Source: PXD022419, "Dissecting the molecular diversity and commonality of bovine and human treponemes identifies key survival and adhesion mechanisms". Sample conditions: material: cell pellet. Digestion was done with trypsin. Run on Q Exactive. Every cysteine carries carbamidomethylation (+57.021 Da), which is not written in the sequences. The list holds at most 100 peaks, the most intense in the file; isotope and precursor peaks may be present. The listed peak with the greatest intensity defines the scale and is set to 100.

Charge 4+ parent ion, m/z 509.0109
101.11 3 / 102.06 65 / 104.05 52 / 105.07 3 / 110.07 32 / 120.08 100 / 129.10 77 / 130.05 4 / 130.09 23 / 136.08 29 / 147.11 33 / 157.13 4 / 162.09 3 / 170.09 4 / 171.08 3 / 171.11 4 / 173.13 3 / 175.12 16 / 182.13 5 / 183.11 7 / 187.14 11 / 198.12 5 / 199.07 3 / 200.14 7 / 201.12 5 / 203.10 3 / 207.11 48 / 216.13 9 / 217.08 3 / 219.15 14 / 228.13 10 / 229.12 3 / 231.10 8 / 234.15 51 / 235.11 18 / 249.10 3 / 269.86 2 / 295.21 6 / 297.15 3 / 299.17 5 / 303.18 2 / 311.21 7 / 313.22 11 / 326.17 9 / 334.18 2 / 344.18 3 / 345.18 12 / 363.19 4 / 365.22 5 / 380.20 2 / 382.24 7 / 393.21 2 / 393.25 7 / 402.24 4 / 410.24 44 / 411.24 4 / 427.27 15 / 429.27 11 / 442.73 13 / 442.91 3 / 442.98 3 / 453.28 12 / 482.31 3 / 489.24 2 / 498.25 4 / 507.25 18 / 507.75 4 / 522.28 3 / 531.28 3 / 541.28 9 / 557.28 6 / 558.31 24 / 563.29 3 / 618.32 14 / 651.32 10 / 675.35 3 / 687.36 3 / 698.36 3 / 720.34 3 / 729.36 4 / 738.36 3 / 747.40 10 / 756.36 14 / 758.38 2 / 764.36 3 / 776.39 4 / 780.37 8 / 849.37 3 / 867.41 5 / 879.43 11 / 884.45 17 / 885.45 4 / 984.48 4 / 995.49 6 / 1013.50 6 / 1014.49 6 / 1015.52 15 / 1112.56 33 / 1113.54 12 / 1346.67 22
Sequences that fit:
1. KAINMESFVEHREVESK (confident)
PTMs: none
Molecular formula: C87H141N25O29S
Calculated monoisotopic mass: 2032.0048 Da
Precursor error: +4.8 ppm
Bond coverage: 11 of 16
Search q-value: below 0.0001
Peak labels: 101.11 (a1) | 102.06 (Imm-E) | 104.05 (Imm-M) | 110.07 (Imm-H) | 120.08 (Imm-F) | 129.10 (y1-H2O) | 130.09 (y1-NH3) | 147.11 (y1) | 182.13 (b2-H2O) | 183.11 (b2-NH3) | 199.07 (int(ES-H2O)) | 200.14 (b2) | 201.12 (int(VE-CO)) | 207.11 (int(SF-CO)) | 216.13 (y2-H2O) | 217.08 (int(ES)) | 228.13 (int(IN)) | 229.12 (int(VE)) | 234.15 (y2) | 235.11 (int(SF)) | 295.21 (b3-H2O) | 299.17 (int(AIN)) | 313.22 (b3) | 334.18 (int(SFV)) | 344.18 (b6 2+) | 345.18 (y3-H2O) | 363.19 (y3) | 410.24 (b4-NH3) | 411.24 (b4-NH3 isotope) | 427.27 (b4) | 442.73 (y7 2+) | 498.25 (y8-H2O 2+) | 507.25 (y8 2+) | 507.75 (y8 2+ isotope) | 541.28 (b5-NH3) | 558.31 (b5) | 687.36 (b6) | 729.36 (y12-H2O 2+) | 738.36 (y12 2+) | 747.40 (y6) | 756.36 (b7-H2O) | 884.45 (y7) | 885.45 (y7 isotope) | 995.49 (y8-H2O) | 1013.50 (y8) | 1346.67 (y11)